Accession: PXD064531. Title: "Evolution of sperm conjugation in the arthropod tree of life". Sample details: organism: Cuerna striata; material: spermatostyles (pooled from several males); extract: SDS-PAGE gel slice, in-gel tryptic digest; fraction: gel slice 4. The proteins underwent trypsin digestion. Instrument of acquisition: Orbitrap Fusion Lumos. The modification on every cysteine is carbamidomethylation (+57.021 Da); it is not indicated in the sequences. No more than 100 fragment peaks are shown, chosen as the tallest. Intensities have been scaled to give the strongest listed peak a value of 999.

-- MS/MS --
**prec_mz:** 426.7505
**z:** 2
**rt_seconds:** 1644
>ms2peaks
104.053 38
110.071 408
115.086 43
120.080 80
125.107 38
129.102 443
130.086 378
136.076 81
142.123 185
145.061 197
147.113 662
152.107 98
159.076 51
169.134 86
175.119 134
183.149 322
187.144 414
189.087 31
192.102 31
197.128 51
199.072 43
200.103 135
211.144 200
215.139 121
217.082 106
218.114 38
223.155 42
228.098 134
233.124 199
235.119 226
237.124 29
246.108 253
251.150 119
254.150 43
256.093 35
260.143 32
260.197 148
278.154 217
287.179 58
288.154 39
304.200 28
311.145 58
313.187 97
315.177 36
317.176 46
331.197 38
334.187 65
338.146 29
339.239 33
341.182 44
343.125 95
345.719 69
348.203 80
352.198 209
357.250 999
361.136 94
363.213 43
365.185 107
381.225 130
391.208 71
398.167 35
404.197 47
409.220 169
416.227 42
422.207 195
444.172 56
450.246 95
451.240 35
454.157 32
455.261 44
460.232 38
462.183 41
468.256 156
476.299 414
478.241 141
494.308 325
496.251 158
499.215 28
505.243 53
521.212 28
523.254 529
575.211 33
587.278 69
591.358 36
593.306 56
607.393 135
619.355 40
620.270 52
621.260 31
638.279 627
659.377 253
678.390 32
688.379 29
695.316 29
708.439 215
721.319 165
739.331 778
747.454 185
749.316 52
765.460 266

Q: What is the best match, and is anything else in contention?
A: {"SGTLHPIK": "99%"}

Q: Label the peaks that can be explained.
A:
m/z 110.07: imm(H)
m/z 129.10: y1-H2O+
m/z 130.09: y1-NH3+
m/z 145.06: b2+
m/z 147.11: y1+
m/z 218.11: a3+
m/z 228.10: b3-H2O+
m/z 246.11: b3+
m/z 260.20: y2+
m/z 288.15: b6-H2O++
m/z 304.20: y5++
m/z 334.19: TLH-H2O internal
m/z 339.24: y3-H2O+
m/z 341.18: b4-H2O+
m/z 345.72: y6-H2O++
m/z 348.20: LHP internal
m/z 352.20: TLH internal
m/z 357.25: y3+
m/z 409.22: GTLH internal
m/z 468.26: a5+
m/z 476.30: y4-H2O+
m/z 478.24: b5-H2O+
m/z 494.31: y4+
m/z 496.25: b5+
m/z 593.31: b6+
m/z 607.39: y5+
m/z 688.38: b7-H2O+
m/z 708.44: y6+
m/z 747.45: y7-H2O+
m/z 765.46: y7+

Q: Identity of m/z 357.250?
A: m/z 357.250 = y3+; the last 3 residues (PIK), charge 1+.

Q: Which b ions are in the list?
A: b2, b3, b5 and b6.

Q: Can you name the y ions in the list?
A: y1, y2, y3, y4, y5, y6 and y7.

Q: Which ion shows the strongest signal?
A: The peak at m/z 357.250 is y3+: the last 3 residues (PIK), charge 1+.